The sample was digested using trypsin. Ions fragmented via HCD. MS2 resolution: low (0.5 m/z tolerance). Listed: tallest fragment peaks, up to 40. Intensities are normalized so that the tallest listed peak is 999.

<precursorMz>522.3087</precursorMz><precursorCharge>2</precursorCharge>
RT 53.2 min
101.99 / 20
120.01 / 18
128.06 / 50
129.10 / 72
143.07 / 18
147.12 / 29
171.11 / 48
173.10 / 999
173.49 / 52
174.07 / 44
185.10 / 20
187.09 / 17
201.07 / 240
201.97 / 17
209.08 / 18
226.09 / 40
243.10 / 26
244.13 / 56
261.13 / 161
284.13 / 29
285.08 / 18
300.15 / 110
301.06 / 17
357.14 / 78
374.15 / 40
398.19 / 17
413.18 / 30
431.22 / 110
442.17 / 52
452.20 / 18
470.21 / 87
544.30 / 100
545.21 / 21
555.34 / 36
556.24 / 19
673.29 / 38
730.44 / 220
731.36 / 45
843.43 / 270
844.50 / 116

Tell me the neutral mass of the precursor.
1042.603 Da, obtained as 2 × (m/z − 1.00728).

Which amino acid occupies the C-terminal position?
It is lysine (K).

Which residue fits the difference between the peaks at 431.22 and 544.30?
The residue mass of leucine or isoleucine (L/I) is 113.08, which matches the gap of 113.08.

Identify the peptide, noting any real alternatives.
1) TVLGELGINK - 0.99

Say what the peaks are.
| m/z | ion |
|---|---|
| 173.10 | a2 |
| 843.43 | y8 |
| 201.07 | b2 |
| 730.44 | y7 |
| 261.13 | y2 |
| 844.50 | y8 isotope |
| 431.22 | y4 |
| 544.30 | y5 |
| 357.14 | y3-NH3 |
| 129.10 | y1-H2O |
| 244.13 | y2-NH3 |
| 731.36 | y7 isotope |
| 374.15 | y3 |
| 673.29 | y6 |
| 147.12 | y1 |
| 243.10 | y2-H2O |
| 545.21 | y5 isotope |

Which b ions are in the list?
b2.

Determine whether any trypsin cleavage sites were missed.
Zero missed sites.

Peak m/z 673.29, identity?
The annotation at m/z 673.29 is y6, which stands for the last 6 residues (ELGINK), charge 1+.